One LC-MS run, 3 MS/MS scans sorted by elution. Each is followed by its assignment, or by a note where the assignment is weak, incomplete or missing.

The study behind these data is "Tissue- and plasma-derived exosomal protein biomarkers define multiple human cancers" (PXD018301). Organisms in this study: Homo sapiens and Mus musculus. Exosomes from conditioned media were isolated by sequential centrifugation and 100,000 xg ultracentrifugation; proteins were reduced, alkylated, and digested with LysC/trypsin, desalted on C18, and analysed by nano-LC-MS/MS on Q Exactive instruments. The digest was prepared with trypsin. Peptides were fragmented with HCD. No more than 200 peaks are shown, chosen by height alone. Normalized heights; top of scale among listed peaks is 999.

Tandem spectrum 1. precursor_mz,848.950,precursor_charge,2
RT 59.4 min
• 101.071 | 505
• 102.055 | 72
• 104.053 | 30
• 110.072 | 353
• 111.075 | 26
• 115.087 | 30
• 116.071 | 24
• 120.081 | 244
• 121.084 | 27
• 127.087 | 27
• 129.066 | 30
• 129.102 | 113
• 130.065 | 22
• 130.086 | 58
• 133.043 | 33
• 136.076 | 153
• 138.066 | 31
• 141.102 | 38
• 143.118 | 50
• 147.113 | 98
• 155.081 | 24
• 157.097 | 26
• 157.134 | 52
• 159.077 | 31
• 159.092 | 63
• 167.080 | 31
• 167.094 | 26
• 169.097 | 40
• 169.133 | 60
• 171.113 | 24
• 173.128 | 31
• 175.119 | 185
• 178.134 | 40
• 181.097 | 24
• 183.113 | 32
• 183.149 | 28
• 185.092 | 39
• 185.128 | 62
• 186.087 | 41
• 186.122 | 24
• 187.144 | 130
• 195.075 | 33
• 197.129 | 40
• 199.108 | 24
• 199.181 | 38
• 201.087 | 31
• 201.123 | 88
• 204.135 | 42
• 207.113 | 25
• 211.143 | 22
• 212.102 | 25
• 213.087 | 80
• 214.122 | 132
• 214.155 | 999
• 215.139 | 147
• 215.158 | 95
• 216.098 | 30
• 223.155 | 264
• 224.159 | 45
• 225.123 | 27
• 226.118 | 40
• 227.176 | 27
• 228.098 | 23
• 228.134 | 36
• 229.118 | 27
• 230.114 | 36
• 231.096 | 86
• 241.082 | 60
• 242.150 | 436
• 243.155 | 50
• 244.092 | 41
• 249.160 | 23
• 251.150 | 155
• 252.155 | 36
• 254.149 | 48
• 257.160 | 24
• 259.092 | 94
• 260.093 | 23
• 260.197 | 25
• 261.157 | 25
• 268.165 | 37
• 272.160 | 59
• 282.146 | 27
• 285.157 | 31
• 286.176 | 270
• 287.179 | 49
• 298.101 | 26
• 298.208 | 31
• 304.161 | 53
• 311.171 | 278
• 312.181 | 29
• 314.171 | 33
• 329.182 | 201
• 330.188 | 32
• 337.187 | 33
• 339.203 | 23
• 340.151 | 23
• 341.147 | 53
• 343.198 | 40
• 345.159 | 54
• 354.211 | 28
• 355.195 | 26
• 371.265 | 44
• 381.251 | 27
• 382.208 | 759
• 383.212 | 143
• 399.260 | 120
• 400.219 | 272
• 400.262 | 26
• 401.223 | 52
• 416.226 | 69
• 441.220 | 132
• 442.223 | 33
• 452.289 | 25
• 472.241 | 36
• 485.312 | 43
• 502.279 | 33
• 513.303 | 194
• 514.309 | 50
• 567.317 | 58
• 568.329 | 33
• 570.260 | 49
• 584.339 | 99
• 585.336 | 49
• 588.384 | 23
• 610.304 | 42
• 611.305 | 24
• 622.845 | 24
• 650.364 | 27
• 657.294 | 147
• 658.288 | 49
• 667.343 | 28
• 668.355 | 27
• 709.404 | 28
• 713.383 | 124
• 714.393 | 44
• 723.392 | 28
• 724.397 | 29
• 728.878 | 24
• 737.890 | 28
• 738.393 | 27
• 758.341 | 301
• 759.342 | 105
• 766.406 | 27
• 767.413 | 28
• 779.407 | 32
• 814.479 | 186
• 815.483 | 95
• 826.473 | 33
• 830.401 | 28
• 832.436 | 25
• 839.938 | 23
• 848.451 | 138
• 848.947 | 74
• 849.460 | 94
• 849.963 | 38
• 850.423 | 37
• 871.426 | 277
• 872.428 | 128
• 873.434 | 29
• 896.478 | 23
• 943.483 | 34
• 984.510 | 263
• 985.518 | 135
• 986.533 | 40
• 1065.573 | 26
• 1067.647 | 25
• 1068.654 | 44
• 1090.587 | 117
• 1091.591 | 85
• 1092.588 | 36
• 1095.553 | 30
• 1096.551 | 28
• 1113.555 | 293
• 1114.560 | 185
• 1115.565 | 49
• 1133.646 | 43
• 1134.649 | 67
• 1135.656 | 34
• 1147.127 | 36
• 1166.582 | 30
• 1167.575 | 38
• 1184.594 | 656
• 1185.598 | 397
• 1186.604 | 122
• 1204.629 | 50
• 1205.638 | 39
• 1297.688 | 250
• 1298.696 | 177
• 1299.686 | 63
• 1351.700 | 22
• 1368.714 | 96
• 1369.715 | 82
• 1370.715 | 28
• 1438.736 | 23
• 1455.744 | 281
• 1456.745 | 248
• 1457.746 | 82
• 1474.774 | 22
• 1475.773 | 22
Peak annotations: y1 = 175.119, y2 = 304.161, y3 = 441.220, y4 = 570.260, y5 = 657.294, y6 = 758.341, y7 = 871.426, y8 = 984.510, y9 = 1113.555, y10 = 1184.594, y12 = 1368.714, y13 = 1455.744, b1 = 129.066, b2 = 242.150, b3 = 329.182, b4 = 400.219, b5 = 513.303, b6 = 584.339, b7 = 713.383, b8 = 826.473, y10-H2O = 1166.582, b3-H2O = 311.171, b4-H2O = 382.208, a1 = 101.071, a2 = 214.155, parent-H2O++ = 839.938, parent++ = 848.947, AI-CO internal = 157.134, SA internal = 159.077, LS-CO internal = 173.128, LS-H2O internal = 183.113, AI internal = 185.128, LT-CO internal = 187.144, LT-H2O internal = 197.129, LL-CO internal = 199.181, AE internal = 201.087, LS internal = 201.123, LT internal = 215.139, LL internal = 227.176, LSA-H2O internal = 254.149, LSA internal = 272.160, IAE internal = 314.171, SAIA internal = 343.198, immonium E = 102.055, immonium H = 110.072, immonium H 13C = 111.075, a2 13C = 215.158, b2 13C = 243.155, b3 13C = 330.188, b4-H2O 13C = 383.212, b4 13C = 401.223, y3 13C = 442.223, b5 13C = 514.309, b7 13C = 714.393, y6 13C = 759.342, y7 13C = 872.428, y7 13C2 = 873.434, y8 13C = 985.518, y9 13C = 1114.560, y9 13C2 = 1115.565, y10 13C = 1185.598, y10 13C2 = 1186.604, y12 13C = 1369.715, y12 13C2 = 1370.715, y13 13C = 1456.745, y13 13C2 = 1457.746
Sequence: (cam)-ALSAIAELLTSEHER
Est. probability: 0.85
Chemical formula: C72H121N21O26
Observed mass: 1695.885 Da

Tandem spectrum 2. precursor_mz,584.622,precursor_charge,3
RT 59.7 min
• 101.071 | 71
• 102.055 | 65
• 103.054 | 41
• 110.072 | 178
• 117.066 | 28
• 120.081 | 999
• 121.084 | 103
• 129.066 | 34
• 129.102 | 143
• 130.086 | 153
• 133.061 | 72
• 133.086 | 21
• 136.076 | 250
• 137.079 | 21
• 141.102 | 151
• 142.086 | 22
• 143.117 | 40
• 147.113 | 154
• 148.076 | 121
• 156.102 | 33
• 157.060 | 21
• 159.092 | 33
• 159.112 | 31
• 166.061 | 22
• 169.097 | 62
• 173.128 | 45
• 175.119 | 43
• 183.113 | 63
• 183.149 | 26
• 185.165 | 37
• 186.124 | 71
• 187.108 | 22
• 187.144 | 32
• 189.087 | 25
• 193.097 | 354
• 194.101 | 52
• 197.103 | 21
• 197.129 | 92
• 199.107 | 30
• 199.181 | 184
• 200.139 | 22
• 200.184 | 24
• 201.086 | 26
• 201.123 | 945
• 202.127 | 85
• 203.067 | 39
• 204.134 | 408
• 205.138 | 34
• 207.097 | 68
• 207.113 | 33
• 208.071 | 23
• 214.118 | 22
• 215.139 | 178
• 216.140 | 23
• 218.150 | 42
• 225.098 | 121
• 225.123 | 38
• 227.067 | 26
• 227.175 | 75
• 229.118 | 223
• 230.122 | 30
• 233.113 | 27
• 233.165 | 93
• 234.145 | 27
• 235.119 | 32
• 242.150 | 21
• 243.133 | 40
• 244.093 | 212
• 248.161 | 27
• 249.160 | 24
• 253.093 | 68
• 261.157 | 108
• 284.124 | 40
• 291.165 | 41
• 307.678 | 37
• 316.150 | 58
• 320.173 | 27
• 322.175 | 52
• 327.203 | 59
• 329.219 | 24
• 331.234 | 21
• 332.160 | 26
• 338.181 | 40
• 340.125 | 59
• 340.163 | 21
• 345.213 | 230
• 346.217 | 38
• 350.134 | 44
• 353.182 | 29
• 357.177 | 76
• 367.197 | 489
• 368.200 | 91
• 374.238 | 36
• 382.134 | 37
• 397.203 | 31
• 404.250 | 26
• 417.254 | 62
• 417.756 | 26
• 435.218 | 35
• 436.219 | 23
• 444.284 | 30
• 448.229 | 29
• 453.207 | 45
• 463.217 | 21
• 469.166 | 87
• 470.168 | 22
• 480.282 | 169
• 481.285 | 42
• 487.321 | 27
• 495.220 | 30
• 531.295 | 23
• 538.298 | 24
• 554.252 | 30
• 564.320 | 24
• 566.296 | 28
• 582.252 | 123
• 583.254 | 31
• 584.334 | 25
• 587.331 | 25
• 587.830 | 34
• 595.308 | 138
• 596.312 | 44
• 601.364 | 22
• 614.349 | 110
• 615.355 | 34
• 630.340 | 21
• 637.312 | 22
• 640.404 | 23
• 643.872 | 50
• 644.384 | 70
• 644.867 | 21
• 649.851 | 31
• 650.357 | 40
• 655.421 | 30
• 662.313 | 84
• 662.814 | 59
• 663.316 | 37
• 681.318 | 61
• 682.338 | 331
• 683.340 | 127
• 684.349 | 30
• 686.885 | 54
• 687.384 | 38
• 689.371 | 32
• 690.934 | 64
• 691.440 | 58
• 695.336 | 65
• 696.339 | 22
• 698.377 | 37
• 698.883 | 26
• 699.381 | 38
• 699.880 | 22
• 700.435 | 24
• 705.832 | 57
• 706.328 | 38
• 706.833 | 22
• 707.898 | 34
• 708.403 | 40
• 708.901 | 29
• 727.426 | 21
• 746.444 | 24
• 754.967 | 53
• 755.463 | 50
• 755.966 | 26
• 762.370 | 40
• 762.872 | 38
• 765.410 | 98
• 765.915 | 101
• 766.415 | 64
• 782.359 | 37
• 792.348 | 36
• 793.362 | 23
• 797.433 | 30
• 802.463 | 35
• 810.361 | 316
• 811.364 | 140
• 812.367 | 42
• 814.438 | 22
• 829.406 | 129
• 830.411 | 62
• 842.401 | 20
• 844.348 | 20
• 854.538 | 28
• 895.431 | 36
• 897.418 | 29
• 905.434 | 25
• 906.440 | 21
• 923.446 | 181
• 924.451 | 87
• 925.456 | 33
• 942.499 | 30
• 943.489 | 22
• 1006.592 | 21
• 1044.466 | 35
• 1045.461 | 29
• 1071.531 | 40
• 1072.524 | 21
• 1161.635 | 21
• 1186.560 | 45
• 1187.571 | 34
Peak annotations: nothing assigned
Sequence: no reliable match
Observed mass: 1750.844 Da

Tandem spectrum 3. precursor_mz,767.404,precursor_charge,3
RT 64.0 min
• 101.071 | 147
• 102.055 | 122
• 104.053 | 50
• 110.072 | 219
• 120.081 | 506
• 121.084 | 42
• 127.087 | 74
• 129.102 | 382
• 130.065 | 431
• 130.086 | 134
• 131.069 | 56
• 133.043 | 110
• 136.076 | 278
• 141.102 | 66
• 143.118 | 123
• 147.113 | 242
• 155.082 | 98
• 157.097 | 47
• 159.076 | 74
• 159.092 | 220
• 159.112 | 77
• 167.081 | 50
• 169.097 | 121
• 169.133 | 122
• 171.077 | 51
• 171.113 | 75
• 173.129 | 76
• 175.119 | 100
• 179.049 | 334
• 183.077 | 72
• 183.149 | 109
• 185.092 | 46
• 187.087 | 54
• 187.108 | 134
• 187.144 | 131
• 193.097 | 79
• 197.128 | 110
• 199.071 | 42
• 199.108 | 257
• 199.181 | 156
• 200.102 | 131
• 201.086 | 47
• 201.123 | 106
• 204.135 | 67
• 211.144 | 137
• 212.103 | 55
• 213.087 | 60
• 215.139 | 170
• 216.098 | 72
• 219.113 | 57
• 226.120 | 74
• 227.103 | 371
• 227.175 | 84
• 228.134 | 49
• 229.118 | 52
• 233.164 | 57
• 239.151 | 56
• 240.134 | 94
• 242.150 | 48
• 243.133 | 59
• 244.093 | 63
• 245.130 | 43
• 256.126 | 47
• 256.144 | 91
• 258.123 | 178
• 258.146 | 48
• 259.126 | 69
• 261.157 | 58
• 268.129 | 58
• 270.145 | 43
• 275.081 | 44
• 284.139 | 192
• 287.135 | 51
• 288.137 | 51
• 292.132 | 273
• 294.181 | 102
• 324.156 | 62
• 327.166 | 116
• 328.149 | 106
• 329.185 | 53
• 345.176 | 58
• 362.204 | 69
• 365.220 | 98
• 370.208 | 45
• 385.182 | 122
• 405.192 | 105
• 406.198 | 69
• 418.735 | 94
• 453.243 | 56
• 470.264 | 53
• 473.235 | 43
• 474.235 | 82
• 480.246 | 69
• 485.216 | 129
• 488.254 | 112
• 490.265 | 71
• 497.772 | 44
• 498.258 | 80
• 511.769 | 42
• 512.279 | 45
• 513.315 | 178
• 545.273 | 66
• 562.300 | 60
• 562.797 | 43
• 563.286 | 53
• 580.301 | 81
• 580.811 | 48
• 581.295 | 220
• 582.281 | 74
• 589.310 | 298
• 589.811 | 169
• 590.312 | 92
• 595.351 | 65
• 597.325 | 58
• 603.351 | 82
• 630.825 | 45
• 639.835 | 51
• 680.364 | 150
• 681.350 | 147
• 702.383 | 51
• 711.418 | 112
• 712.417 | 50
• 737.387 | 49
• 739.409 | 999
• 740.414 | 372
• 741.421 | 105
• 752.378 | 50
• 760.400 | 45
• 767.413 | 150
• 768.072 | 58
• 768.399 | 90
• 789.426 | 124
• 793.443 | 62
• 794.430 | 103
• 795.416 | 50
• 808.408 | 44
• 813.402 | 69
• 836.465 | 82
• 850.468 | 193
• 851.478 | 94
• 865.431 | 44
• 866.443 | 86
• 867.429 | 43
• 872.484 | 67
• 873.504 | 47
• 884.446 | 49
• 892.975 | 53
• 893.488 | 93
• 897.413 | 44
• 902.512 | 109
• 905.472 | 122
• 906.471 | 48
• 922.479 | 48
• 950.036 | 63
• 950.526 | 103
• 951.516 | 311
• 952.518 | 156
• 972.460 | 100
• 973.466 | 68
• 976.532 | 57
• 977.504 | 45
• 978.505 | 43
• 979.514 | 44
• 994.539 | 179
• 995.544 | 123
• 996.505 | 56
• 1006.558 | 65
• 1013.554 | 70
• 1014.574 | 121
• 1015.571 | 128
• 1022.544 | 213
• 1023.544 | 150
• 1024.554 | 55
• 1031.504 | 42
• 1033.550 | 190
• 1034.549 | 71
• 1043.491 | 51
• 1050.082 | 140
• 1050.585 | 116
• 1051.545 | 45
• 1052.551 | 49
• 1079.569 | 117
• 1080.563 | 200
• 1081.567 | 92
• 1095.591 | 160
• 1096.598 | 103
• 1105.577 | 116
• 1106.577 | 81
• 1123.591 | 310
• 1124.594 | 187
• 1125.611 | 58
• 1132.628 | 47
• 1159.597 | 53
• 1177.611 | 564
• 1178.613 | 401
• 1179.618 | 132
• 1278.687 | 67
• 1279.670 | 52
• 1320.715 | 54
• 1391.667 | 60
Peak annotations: y1 = 147.113, y2 = 294.181, y3 = 365.220, y4 = 480.246, y5 = 581.295, y6 = 680.364, y7 = 793.443, y8 = 850.468, y9 = 951.516, y10 = 1080.563, y11 = 1177.611, y11++ = 589.310, y12++ = 639.835, b1 = 157.097, b4 = 513.315, b6 = 739.409, b6++ = 370.208, b7 = 836.465, b7++ = 418.735, b8 = 1022.544, b9 = 1123.591, b9++ = 562.300, y1-NH3 = 130.086, y5-H2O = 563.286, y11-H2O = 1159.597, y11-H2O++ = 580.301, y12-H2O++ = 630.825, b9-H2O = 1105.577, a1 = 129.102, a6 = 711.418, a9 = 1095.591, PEP internal = 324.156, TPE internal = 328.149, PETGL internal = 498.258, PETGLV internal = 597.325, immonium E = 102.055, immonium F = 120.081, immonium W = 159.092, immonium F 13C = 121.084, b9++ 13C = 562.797, y11++ 13C = 589.811, y11++ 13C2 = 590.312, a6 13C = 712.417, b6 13C = 740.414, b6 13C2 = 741.421, y8 13C = 851.478, y9 13C = 952.518, b8 13C = 1023.544, b8 13C2 = 1024.554, y10 13C = 1081.567, a9 13C = 1096.598, b9-H2O 13C = 1106.577, b9 13C = 1124.594, y11 13C = 1178.613, y11 13C2 = 1179.618
Sequence: (carb)-IRLSPEPWTPETGLVTDAFK
Est. probability: 0.65
Observed mass: 2299.190 Da